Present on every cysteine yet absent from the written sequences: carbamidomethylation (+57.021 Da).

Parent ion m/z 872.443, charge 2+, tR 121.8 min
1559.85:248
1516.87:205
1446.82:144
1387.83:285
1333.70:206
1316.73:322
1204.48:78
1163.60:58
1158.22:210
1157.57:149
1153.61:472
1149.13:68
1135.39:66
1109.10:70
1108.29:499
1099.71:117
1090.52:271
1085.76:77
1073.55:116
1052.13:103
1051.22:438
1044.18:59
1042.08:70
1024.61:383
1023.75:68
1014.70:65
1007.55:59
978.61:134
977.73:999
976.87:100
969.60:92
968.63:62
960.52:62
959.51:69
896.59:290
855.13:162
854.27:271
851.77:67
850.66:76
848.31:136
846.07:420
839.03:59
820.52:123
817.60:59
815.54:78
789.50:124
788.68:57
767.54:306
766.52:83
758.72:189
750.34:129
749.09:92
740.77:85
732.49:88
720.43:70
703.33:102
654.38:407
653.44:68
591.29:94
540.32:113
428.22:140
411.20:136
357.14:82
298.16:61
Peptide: NIEAYEQEINEIIR[Label:13C(6)15N(4)] [99%]
Modifications: a heavy SILAC label on R14 | Bond coverage: 13 of 13 | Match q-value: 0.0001 | From protein: Uncharacterized protein (NWMN_0414, A0A0H3K716) | Protein's organism: Staphylococcus aureus | Neutral mass: 1742.871 Da
Fragment annotation:
mz,ion
977.73,b8
1153.61,y9
654.38,y5
1024.61,y8
1316.73,y10
767.54,y6
896.59,y7
1387.83,y11
1090.52,b9
1559.85,b13
1333.70,b11
1516.87,y12
1446.82,b12
428.22,b4
411.20,b4-NH3 or y3
848.31,b7
978.61,b8 iso1
820.52,a7
1073.55,b9-NH3
540.32,y4
703.33,b6-NH3
591.29,b5
357.14,b3
1204.48,b10
815.54,y13++
720.43,b6
959.51,b8-H2O
298.16,y2
1007.55,y8-NH3

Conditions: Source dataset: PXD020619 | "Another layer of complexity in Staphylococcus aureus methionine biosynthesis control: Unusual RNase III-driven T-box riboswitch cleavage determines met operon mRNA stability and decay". In terms of species, the sample is from Staphylococcus aureus subsp. aureus str. Newman. The proteins underwent trypsin digestion. Frag. method: CID. Expect fragment mass errors of up to 0.5 m/z.